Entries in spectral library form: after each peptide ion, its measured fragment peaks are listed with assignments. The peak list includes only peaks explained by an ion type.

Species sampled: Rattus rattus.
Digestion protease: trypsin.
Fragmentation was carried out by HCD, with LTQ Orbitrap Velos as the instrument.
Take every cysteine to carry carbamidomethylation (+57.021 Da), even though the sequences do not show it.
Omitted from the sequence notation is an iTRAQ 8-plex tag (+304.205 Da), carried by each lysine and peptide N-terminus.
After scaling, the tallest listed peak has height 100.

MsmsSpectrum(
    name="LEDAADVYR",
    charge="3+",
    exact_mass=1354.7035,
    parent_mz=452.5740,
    peaks=[(102.055, 20, "imm(E)"), (112.087, 10, "imm(R-NH3)"), (136.075, 33, "imm(Y)"), (158.092, 26, "y1-NH3"), (175.119, 100, "y1"), (305.209, 31, "whole tag"), (321.155, 30, "y2-NH3"), (338.182, 15, "y2"), (418.293, 45, "b1"), (437.250, 60, "y3"), (552.277, 43, "y4"), (623.317, 26, "y5"), (662.360, 43, "b3"), (694.358, 11, "y6")]
)
Confidence in the match: almost certain, 99%

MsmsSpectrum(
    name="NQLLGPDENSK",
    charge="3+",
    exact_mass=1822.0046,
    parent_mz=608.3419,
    peaks=[(101.071, 6, "imm(Q)"), (127.087, 11, "int(GP-CO)"), (155.082, 9, "int(GP)"), (185.092, 7, "int(PD-CO)"), (213.087, 20, "int(PD)"), (270.109, 18, "int(GPD)"), (305.209, 9, "whole tag"), (342.130, 9, "int(PDE)"), (419.253, 56, "b1"), (451.315, 18, "y1"), (519.316, 21, "a2"), (538.347, 16, "y2"), (547.311, 100, "b2"), (632.400, 18, "a3"), (652.390, 9, "y3"), (660.396, 43, "b3"), (773.480, 9, "b4"), (781.435, 4, "y4"), (830.502, 6, "b5")]
)
Confidence in the match: almost certain, 99%

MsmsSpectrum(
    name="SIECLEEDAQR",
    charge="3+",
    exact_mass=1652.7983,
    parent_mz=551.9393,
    peaks=[(102.055, 45, "imm(E)"), (133.043, 55, "imm(C(cam))"), (158.092, 14, "y1-NH3"), (175.119, 76, "y1"), (200.103, 13, "int(AQ)"), (243.134, 10, "int(IE)"), (286.151, 20, "y2-NH3"), (303.176, 14, "y2"), (305.209, 9, "whole tag"), (374.210, 56, "y3"), (392.241, 100, "b1"), (477.332, 19, "a2"), (487.315, 25, "b2-H2O"), (489.241, 33, "y4"), (505.324, 47, "b2"), (600.272, 11, "y5-H2O"), (606.373, 14, "a3"), (618.284, 46, "y5"), (634.367, 61, "b3"), (729.313, 16, "y6-H2O"), (747.326, 46, "y6"), (766.402, 14, "a4"), (794.398, 21, "b4"), (860.409, 14, "y7")]
)
Confidence in the match: almost certain, 99%

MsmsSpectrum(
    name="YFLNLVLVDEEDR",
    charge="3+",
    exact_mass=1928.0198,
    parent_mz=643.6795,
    peaks=[(102.055, 11, "imm(E)"), (136.076, 31, "imm(Y)"), (158.093, 15, "y1-NH3"), (175.119, 100, "y1"), (273.119, 13, "y2-NH3"), (290.146, 23, "y2"), (419.191, 11, "y3"), (440.281, 14, "a1"), (468.272, 76, "b1"), (548.230, 33, "y4"), (587.345, 22, "a2"), (615.343, 76, "b2"), (663.257, 16, "y5"), (728.432, 23, "b3"), (762.323, 21, "y6"), (842.467, 69, "b4"), (875.407, 30, "y7")]
)
Confidence in the match: almost certain, 99%

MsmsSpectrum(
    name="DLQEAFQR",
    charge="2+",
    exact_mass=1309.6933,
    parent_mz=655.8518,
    peaks=[(101.071, 36, "imm(Q)"), (102.055, 11, "imm(E)"), (112.087, 16, "imm(R-NH3)"), (158.092, 20, "y1-NH3"), (175.119, 67, "y1"), (286.152, 22, "y2-NH3"), (303.178, 9, "y2"), (311.136, 11, "int(QEA-H2O)"), (329.145, 16, "int(QEA)"), (420.236, 100, "b1"), (521.283, 16, "y4"), (533.320, 19, "b2"), (661.379, 17, "b3")]
)
Confidence in the match: almost certain, 99%

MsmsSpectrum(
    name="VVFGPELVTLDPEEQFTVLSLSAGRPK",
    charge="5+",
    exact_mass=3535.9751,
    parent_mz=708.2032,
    peaks=[(173.129, 13, "int(VT-CO)"), (187.144, 18, "int(TL-CO)"), (199.108, 24, "int(PE-CO)"), (201.124, 16, "int(VT)"), (215.141, 12, "int(TL)"), (227.102, 60, "int(PE)"), (284.123, 14, "int(GPE)"), (305.208, 11, "whole tag"), (340.187, 16, "int(PEL)"), (342.128, 16, "int(DPE)"), (356.145, 28, "int(PEE)"), (381.249, 12, "y4++"), (404.278, 62, "b1"), (451.317, 23, "y1"), (460.285, 37, "y6++"), (484.204, 23, "int(PEEQ)"), (503.347, 69, "b2"), (504.344, 14, "b2 13C"), (516.829, 26, "y7++"), (548.368, 23, "y2"), (560.342, 67, "y8++"), (616.885, 74, "y9++"), (650.418, 36, "b3"), (666.418, 38, "y10++"), (716.944, 25, "y11++"), (717.443, 33, "y11++ 13C"), (790.473, 18, "y12++"), (919.554, 30, "y6"), (933.534, 100, "b6"), (1046.619, 44, "b7"), (1119.673, 30, "y8"), (1232.752, 12, "y9")]
)
Confidence in the match: almost certain, 99%